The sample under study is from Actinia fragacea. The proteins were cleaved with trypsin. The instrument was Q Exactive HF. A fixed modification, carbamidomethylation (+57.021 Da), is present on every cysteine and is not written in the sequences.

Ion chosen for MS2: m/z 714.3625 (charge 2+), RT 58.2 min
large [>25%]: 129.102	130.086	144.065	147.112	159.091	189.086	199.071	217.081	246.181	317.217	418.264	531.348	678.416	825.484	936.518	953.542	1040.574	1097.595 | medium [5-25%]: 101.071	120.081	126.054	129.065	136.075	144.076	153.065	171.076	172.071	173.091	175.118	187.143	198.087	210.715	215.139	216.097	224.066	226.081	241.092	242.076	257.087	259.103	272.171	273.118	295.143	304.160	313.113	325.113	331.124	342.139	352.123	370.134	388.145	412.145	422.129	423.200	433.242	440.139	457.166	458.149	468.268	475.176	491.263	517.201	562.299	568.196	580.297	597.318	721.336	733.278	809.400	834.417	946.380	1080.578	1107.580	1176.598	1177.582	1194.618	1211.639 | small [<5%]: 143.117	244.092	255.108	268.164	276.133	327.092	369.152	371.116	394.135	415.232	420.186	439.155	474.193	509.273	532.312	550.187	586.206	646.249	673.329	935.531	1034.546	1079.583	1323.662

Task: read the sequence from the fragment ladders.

Converting the precursor at m/z 714.3625 (2+) to neutral mass gives 1426.710 Da.

y series, C-terminal end first, starting from the mass of water plus a proton (19.018):
y1 147.112: +128.094 = K
y2 246.181: +99.069 = V
y3 317.217: +71.036 = A
y4 418.264: +101.047 = T
y5 531.348: +113.084 = L/I
y6 678.416: +147.068 = F
y7 825.484: +147.068 = F
y8 953.542: +128.058 = Q
y9 1040.574: +87.032 = S
y10 1097.595: +57.021 = G
y11 1211.639: +114.044 = N
Last y ion to MH+: 216.08 = a gap, perhaps D + T, or E + S

b series from the N-terminal end, starting value H+ (1.007):
b2 217.081: +216.074 = a gap, perhaps D + T, or E + S
b3 331.124: +114.043 = N
b4 388.145: +57.021 = G
b5 475.176: +87.031 = S

What the steps support is <gap 216.074>NGSQFFLTAVK; they leave the rest open. L is written for L/I.

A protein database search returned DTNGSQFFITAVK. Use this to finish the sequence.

DT weighs 216.075, for the gap of 216.074.
Whole peptide: calculated 1426.709 Da, measured 1426.710.

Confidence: 0.99
Matched peaks: 101.071 imm(Q); 120.081 imm(F); 129.102 y1-H2O+; 130.086 y1-NH3+; 144.076 int. NG-CO; 147.112 y1+; 172.071 int. NG; 173.091 int. TA; 187.143 int. IT-CO; 189.086 a2+; 198.087 int. TN-H2O; 199.071 b2-H2O+; 215.139 int. IT; 216.097 int. TN; 217.081 b2+; 241.092 int. NGS-H2O; 246.181 y2+; 255.108 int. TNG-H2O; 259.103 int. NGS; 273.118 int. TNG; 276.133 int. QF; 295.143 int. FF; 313.113 b3-H2O+; 317.217 y3+; 331.124 b3+; 370.134 b4-H2O+; 371.116 b4-NH3+; 388.145 b4+; 418.264 y4+; 420.186 int. GSQF; 423.200 int. QFF; 433.242 int. FITA; 457.166 b5-H2O+; 458.149 b5-NH3+; 468.268 y8-H2O++; 475.176 b5+; 509.273 int. FFIT; 531.348 y5+; 586.206 b6-NH3+; 597.318 y11-H2O++; 678.416 y6+; 733.278 b7-NH3+; 825.484 y7+; 935.531 y8-H2O+; 936.518 y8-NH3+; 953.542 y8+; 1040.574 y9+; 1079.583 y10-H2O+; 1080.578 y10-NH3+; 1097.595 y10+; 1194.618 y11-NH3+; 1211.639 y11+